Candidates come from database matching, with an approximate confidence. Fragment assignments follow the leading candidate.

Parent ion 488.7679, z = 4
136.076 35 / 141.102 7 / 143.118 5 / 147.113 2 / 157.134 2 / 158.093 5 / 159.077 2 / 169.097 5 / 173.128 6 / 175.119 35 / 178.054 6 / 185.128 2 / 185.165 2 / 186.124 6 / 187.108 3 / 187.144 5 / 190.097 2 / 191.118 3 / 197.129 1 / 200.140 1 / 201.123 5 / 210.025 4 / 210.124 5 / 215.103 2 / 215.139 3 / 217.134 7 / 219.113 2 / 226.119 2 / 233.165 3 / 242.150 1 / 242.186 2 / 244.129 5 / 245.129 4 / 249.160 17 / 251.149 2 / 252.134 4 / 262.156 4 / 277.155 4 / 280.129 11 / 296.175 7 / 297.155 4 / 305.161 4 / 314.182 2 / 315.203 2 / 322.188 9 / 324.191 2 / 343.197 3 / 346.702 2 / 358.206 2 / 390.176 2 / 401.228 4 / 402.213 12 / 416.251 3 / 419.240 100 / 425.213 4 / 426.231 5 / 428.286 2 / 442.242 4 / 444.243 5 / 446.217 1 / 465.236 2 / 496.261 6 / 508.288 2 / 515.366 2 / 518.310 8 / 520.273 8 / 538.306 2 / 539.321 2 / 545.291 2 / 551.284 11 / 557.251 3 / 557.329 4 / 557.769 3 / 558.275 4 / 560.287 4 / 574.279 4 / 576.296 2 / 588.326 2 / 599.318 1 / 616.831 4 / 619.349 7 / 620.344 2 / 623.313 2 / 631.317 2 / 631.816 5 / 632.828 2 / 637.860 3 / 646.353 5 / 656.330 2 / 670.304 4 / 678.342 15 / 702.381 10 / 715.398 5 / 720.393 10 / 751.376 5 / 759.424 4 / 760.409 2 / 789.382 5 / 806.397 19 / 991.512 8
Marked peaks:
ion	m/z
Y immonium	136.076
y1-17	158.093
VT-28 internal	173.128
y1	175.119
DV-28 internal	187.108
TL-28 internal	187.144
VP internal	197.129
VT internal	201.123
y3^2	210.124
DV internal	215.103
TL internal	215.139
PF-28 internal	217.134
LQ internal	242.150
LK internal	242.186
KD internal	244.129
PF internal	245.129
a2	249.160
b2	277.155
y2-17	305.161
QK[+57.0215] internal	314.182
y2	322.188
KDV internal	343.197
y3-18	401.228
y3-17	402.213
y3	419.240
QK[+57.0215]Q internal	442.242
KDVT internal	444.243
y7^2	496.261
y4	518.310
b4	520.273
y8^2	560.287
y9^2	616.831
b5	619.349
b10^2	637.860
y5	678.342
b6-18	702.381
b6	720.393
y6	806.397
y7	991.512
Candidate: YLKDVTLQK[+57.0215]QC[+57.0215]VPFR
Reliability: good
Modifications: carbamidomethylation on K9 and carbamidomethylation on C11
Molecular formula: C88H142N24O24S
Theoretical neutral mass: 1951.0350 Da
Precursor error: +3.9 ppm
Bond coverage: 12 of 14
Protein match: Large ribosomal subunit protein uL22 (RPL17, P18621)
Protein positions: 47-61
Species: Homo sapiens
Neutral mass: 1951.042 Da
Order not fixed by the main ion series: Y1-L2, K3-D4

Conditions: The analysed material came from Homo sapiens. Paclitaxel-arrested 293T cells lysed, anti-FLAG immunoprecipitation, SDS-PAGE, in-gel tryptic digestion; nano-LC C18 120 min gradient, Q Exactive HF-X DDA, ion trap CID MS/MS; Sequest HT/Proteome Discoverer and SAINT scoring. The protein sample was treated with trypsin for digestion. Fragmentation was carried out by HCD.